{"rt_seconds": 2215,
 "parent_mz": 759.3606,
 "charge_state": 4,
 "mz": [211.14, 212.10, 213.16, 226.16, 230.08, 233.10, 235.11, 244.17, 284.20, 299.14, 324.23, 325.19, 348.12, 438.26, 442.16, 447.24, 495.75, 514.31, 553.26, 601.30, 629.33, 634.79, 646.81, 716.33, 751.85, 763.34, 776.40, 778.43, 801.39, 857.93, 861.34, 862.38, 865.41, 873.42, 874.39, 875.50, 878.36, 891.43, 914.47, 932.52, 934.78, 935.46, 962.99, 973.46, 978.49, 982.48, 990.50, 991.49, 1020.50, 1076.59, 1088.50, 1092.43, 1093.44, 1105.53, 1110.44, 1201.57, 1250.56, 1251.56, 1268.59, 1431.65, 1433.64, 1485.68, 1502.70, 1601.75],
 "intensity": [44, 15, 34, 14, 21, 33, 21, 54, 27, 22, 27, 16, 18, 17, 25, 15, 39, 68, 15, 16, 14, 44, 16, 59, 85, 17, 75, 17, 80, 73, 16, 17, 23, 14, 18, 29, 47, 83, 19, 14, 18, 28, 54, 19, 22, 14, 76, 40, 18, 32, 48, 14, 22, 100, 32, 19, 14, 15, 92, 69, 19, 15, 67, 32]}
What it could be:
* TMDNSDGFKNPLIVAYYDVDFDRNPK, 99%
Chemical formula: C135H200N34O44S | Matched intensity: 78% | Bonds covered: 16 of 25 | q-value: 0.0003 | From protein: Protein disulfide-isomerase (M513_04105, A0A085NG06) | Location: 237-262 | Precursor neutral mass: 3033.413 Da | Residues whose order the peaks leave open: T1-M2, N4-N10, R23-N24, P25-K26
Interpreted peaks: 244.17 = y2 | 514.31 = y4 | 629.33 = y5 | 776.40 = y6 | 891.43 = y7 | 990.50 = y8 | 495.75 = y8++ | 1105.53 = y9 | 553.26 = y9++ | 1268.59 = y10 | 634.79 = y10++ | 1431.65 = y11 | 716.33 = y11++ | 1502.70 = y12 | 751.85 = y12++ | 1601.75 = y13 | 801.39 = y13++ | 857.93 = y14++ | 914.47 = y15++ | 962.99 = y16++ | 934.78 = y24+++ | 233.10 = b2 | 348.12 = b3 | 1110.44 = b10 | 226.16 = y2-H2O | 873.42 = y7-H2O | 1088.50 = y9-NH3 | 1250.56 = y10-H2O | 1251.56 = y10-NH3 | 1485.68 = y12-NH3 | 1092.43 = b10-H2O | 1093.44 = b10-NH3 | 211.14 = internal PL | 212.10 = internal NP | 213.16 = internal IV | 230.08 = internal DN | 235.11 = internal AY | 284.20 = internal IVA | 324.23 = internal PLI | 325.19 = internal NPL | 442.16 = internal YYD | 447.24 = internal GFKN

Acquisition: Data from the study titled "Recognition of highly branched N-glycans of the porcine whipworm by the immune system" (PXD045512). The analysed material came from Trichuris suis. The protease here was trypsin. The mass spectrometer used for acquisition was Q Exactive.